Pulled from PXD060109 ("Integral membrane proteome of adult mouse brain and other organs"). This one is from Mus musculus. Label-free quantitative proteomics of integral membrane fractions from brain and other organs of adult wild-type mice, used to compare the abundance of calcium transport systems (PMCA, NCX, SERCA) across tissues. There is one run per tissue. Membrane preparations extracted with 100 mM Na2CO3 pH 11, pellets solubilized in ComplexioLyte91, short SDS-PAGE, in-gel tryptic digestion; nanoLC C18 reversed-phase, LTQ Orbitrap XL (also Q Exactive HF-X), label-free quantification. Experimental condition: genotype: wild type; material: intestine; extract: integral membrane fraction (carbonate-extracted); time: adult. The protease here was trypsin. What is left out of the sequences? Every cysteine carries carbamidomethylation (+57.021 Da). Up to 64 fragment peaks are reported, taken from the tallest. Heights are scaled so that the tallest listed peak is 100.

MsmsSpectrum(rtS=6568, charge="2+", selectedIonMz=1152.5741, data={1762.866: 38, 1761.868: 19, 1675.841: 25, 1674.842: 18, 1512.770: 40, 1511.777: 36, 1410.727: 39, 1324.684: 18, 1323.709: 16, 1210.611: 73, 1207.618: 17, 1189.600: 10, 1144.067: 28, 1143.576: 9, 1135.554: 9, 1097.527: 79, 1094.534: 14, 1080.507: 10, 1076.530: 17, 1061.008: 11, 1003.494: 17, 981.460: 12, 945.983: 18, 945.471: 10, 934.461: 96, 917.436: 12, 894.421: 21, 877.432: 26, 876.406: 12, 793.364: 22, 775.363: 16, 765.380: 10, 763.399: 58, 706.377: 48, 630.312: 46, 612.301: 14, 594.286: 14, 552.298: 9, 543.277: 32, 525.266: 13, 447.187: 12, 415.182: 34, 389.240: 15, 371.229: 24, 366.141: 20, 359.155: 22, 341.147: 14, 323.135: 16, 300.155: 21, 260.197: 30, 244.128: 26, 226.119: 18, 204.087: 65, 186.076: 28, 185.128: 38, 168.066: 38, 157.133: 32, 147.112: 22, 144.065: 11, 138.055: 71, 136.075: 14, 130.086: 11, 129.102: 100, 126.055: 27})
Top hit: ALDDKSYTSILYGNGPGYELK (prob. 0.99)
Mods: none | Calculated mass: 2303.1321 Da | Mass error: +0.7 ppm | Backbone bonds with an ion: 18 of 20 | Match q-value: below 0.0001 | Protein: Alkaline phosphatase (Alpi, F8VPQ6) | Residues: 402-422 | Measured neutral mass: 2303.134 Da | Order not shown by the fragments: A1-L2, P16-G17
Peak assignments:
129.102  y1-H2O
130.086  y1-NH3
136.075  Imm-Y
147.112  y1
157.133  a2
185.128  b2
244.128  internal DK
260.197  y2
300.155  b3
359.155  internal DDK
371.229  y3-H2O
389.240  y3
415.182  b4
447.187  internal PGYE
525.266  b5-H2O
543.277  b5
552.298  y4
612.301  b6-H2O
630.312  b6
706.377  y6
763.399  y7
765.380  a7
775.363  b7-H2O
793.364  b7
876.406  b8-H2O
877.432  y8
894.421  b8
917.436  y9-NH3
934.461  y9
981.460  b9
1076.530  b10-H2O
1080.507  y10-NH3
1094.534  b10
1097.527  y10
1143.576  prec-H2O(2+)
1144.067  prec-NH3(2+)
1189.600  b11-H2O
1207.618  b11
1210.611  y11
1323.709  y12
1410.727  y13
1511.777  y14
1512.770  y14 M+1
1674.842  y15
1675.841  y15 M+1
1761.868  y16
1762.866  y16 M+1